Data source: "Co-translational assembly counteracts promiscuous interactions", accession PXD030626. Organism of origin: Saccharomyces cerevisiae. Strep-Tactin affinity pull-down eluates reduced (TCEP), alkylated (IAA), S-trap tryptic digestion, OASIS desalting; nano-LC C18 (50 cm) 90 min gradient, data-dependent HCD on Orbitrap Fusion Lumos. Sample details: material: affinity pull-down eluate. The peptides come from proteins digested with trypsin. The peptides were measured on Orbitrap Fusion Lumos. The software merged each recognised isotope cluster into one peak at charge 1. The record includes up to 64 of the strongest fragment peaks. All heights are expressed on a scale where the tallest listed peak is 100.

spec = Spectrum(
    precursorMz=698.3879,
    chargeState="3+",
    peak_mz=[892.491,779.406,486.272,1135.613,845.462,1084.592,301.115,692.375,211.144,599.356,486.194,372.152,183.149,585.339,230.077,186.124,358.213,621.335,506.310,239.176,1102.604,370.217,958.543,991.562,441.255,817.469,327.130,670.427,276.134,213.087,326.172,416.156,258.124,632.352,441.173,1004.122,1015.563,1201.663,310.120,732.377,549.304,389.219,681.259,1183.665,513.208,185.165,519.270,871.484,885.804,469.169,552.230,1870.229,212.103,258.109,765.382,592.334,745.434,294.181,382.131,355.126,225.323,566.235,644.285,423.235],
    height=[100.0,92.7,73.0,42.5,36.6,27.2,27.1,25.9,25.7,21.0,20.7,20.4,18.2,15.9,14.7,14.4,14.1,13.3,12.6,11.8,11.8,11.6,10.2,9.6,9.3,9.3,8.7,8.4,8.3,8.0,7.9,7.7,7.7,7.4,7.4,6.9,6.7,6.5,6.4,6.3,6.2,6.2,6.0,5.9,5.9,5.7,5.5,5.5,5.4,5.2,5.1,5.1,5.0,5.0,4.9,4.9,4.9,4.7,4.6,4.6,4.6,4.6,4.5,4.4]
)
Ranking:
1) NVPHLGNIIGSVLSADIFAR (prob. 0.99)
Mods: none
Backbone bonds with an ion: 10 of 19
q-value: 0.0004
Source protein: Methionine--tRNA ligase, cytoplasmic (MES1, P00958)
Location: 209-228
Neutral mass: 2092.142 Da
Peak assignments: 186.124 (a2); 423.235 (b8^2); 506.310 (y4); 519.270 (int(PHLGN)); 592.334 (b12-H2O^2); 621.335 (y5); 632.352 (int(PHLGNI)); 692.375 (y6); 732.377 (b7); 779.406 (y7); 817.469 (a8); 845.462 (b8); 892.491 (y8); 958.543 (b9); 991.562 (y9); 1015.563 (b10); 1084.592 (b11-H2O); 1102.604 (b11); 1135.613 (y11); 1183.665 (b12-H2O); 1201.663 (b12)